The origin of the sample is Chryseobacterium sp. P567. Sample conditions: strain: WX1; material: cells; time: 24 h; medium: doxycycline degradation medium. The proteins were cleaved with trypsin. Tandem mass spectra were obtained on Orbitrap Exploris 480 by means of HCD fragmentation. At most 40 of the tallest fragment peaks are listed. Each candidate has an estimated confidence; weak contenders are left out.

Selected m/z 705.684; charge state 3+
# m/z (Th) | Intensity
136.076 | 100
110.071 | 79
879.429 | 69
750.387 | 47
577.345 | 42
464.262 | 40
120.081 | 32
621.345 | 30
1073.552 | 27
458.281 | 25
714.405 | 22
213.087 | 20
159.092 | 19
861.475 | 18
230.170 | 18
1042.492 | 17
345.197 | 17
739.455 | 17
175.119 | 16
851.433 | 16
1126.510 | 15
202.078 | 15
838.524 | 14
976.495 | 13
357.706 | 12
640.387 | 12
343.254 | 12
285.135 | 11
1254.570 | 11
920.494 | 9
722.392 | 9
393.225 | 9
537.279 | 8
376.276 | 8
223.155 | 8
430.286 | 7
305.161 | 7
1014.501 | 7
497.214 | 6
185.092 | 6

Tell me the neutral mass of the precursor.
The neutral mass is 2114.030 Da, from (m/z − 1.00728) × 3.

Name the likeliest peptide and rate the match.
[TMT6plex]-DLYEEYPDFHIAAFR - secure

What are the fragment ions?
110.071 imm H
120.081 imm F
136.076 imm Y
175.119 y1
185.092 int. PD-CO
213.087 int. PD
230.170 intact tag
285.135 int. FH
305.161 y2-NH3
345.197 b1
357.706 y6^2+
393.225 y3
430.286 a2
458.281 b2
464.262 y4
497.214 int. PDFH
537.279 y9^2+
577.345 y5
621.345 b3
714.405 y6
722.392 a4
750.387 b4
851.433 a5
861.475 y7
879.429 b5
976.495 y8
1014.501 a6
1042.492 b6
1073.552 y9
1254.570 b8

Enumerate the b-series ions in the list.
b1, b2, b3, b4, b5, b6 and b8.

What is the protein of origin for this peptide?
Flavodoxin family protein (EG352_18795, A0A1Z3W835, Chryseobacterium indologenes), residues 36 to 50 (other genes whose proteins hold it: 2).

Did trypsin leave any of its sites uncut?
No site was missed.